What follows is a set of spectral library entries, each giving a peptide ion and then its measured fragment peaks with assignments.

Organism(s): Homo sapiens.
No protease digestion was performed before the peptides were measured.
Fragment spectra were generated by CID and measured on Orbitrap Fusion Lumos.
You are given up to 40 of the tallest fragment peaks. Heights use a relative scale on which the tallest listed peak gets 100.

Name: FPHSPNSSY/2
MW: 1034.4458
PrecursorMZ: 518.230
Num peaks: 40
151.143 5
165.055 7
178.255 30
178.265 29
182.081 24 y1
221.084 5
269.113 13 y2
281.051 46
299.061 100
359.028 3
382.186 6 b3
409.682 13
410.178 10
415.036 10
418.688 16 b8-H2O 2+
418.738 4
419.184 13 b8-NH3 2+
426.763 9
427.693 7 b8 2+
427.745 4
443.719 3
461.732 4
469.220 6 b4
491.214 6
491.708 10
500.219 27
500.764 6
503.107 75
567.240 9 y5
654.273 6 y6
680.315 11 b6
749.336 8 b7-H2O
753.452 8
766.422 6
767.348 15 b7
779.441 4
836.369 15 b8-H2O
837.457 8
852.518 10
854.379 35 b8
Confidence in the match: 0.99

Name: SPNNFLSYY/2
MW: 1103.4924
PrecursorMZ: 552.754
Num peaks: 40
151.145 14
165.054 5
178.248 5
178.254 43
178.264 100
182.081 21 y1
223.108 5 SY-CO internal
251.102 9 SY internal
345.144 42 y2
346.176 6
371.121 4
397.752 7
413.177 4 b4
432.176 62 y3
453.210 7
461.781 4
489.234 3
529.748 4
530.831 4
531.081 5
534.234 4
534.743 3
535.180 8
535.238 5
535.282 4
560.246 31 b5
673.330 80 b6
692.328 6 y5
710.456 6
711.459 7
724.335 4
727.334 6
742.352 4 b7-H2O
743.340 4 b7-NH3
760.363 20 b7
796.479 7
905.416 8 b8-H2O
906.407 11 b8-NH3
923.425 71 b8
924.574 9
Confidence in the match: 0.99